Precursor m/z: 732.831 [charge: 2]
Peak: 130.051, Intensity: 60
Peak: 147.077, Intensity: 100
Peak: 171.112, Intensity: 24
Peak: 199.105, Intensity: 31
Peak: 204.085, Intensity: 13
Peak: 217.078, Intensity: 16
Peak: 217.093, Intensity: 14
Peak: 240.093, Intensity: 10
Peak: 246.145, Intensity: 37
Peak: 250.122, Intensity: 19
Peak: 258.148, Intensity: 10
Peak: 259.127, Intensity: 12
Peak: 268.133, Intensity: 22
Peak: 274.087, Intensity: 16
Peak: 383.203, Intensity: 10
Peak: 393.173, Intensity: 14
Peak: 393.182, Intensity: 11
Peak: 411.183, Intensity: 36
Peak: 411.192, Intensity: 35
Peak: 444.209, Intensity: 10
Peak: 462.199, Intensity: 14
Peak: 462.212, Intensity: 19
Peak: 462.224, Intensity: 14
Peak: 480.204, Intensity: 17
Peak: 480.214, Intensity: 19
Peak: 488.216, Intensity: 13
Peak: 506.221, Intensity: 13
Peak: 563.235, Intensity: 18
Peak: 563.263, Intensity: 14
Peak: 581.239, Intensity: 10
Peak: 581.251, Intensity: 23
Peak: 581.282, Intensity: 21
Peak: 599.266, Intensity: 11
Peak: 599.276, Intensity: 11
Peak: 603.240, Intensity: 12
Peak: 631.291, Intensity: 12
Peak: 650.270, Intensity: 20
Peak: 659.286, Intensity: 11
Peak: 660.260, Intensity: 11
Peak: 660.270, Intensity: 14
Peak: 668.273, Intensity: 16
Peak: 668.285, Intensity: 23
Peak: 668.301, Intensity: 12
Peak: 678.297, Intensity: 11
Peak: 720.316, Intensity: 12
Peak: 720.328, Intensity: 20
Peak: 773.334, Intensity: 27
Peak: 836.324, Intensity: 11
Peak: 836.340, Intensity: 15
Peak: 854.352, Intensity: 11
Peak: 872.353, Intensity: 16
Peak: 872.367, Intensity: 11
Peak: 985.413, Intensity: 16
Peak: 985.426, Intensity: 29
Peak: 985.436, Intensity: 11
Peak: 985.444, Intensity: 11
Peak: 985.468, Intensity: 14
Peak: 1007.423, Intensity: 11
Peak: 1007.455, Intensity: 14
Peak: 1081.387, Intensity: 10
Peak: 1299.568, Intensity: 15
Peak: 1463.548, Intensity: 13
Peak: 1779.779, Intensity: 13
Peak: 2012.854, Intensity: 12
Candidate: [-17.0265]-QTPTSTSCTITDVQ
Confidence in the match: strong, 90%
Modified residues: cyclisation to pyroglutamate on the N-terminus
Molecular formula: C59H97N15O26S
Theoretical neutral mass: 1463.6450 Da
Explained intensity: 34%
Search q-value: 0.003
Protein: Interleukin-27 subunit beta (EBI3, Q14213)
Position in protein: 82-95
Species: Homo sapiens
Measured neutral mass: 1463.647 Da
Ion assignments: y(1) 147.077; y(2) 246.145; y(4) 462.224; b(4) 411.183; b(6) 599.266; y(1)-NH3 130.051; y(4)-H2O 444.209; b(4)-H2O 393.173; b(5)-H2O 480.204; b(6)-H2O 581.251; b(7)-H2O 668.285; b(9)-H2O 872.353; b(10)-H2O 985.426

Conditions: The sample was sourced from Homo sapiens. The sample: run type: fraction series; strain: IHW09052; material: HLA-homozygous B lymphoblastoid cells; medium: RPMI with 15% fetal bovine serum and sodium pyruvate; extract: HLA-DQ-bound peptides (SPVL3 antibody affinity eluate); fraction: RP-HPLC fraction 19. Sample preparation did not include digestion with a protease. MS instrument: TripleTOF 5600.